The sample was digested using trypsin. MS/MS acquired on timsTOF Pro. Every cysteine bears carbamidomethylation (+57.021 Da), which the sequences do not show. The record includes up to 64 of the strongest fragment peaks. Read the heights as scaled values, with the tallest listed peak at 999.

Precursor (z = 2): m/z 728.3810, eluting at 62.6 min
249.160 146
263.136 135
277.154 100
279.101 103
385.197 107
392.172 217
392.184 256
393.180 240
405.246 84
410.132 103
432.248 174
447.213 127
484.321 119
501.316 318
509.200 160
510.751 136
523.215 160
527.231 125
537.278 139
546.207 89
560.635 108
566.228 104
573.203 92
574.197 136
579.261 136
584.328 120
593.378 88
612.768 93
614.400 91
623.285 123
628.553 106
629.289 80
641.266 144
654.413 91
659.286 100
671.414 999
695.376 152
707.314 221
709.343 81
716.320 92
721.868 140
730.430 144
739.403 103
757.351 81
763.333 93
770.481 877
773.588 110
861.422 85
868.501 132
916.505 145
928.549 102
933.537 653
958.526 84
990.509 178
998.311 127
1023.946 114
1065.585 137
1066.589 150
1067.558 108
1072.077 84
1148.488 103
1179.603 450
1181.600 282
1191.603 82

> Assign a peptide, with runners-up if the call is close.
IYDMYVGLVNLR
Match confidence: 99%

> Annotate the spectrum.
a2 = 249.160 | b2 = 277.154 | b3 = 392.184 | int. YDM = 410.132 | y4 = 501.316 | int. DMYV = 509.200 | b4 = 523.215 | y5 = 614.400 | y6 = 671.414 | y7 = 770.481 | y8-17 = 916.505 | y8 = 933.537 | y10 = 1179.603

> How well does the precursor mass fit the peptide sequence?
Calculated m/z: 728.3869; error: -8.0 ppm.

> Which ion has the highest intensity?
It is y6 at m/z 671.414: the last 6 residues (GLVNLR), charge 1+.